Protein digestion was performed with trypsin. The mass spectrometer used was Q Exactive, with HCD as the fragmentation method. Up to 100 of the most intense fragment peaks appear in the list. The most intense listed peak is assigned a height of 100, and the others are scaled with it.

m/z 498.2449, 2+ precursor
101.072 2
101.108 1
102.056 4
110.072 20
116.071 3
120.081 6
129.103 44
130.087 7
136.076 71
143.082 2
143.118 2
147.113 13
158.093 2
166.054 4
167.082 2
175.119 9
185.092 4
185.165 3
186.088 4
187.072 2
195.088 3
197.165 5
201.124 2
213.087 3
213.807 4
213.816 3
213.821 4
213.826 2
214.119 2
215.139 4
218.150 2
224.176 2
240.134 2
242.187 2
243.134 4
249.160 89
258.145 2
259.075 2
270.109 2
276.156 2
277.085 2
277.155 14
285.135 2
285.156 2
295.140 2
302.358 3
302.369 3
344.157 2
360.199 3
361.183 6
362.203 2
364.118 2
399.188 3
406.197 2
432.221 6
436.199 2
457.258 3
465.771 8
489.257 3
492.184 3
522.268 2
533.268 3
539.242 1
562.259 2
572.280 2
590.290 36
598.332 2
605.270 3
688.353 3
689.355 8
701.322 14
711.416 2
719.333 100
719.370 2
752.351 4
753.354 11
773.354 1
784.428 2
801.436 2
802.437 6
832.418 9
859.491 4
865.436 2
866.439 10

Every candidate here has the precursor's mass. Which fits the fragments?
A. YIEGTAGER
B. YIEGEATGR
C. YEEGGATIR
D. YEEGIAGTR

The answer is YIEGTAGER, option A. Matching the b and y ions to the spectrum gives 9 for A, 7 for B, 2 for C and 2 for D.

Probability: 99%
Peak labels:
  102.056 E immonium
  136.076 Y immonium
  158.093 y1-17
  175.119 y1
  187.072 int(EG)
  215.139 int(IE-28)
  243.134 int(IE)
  249.160 a2
  277.155 b2
  344.157 y3-17
  361.183 y3
  406.197 b3
  432.221 y4
  533.268 y5
  572.280 y6-18
  590.290 y6
  701.322 y7-18
  719.333 y7
  832.418 y8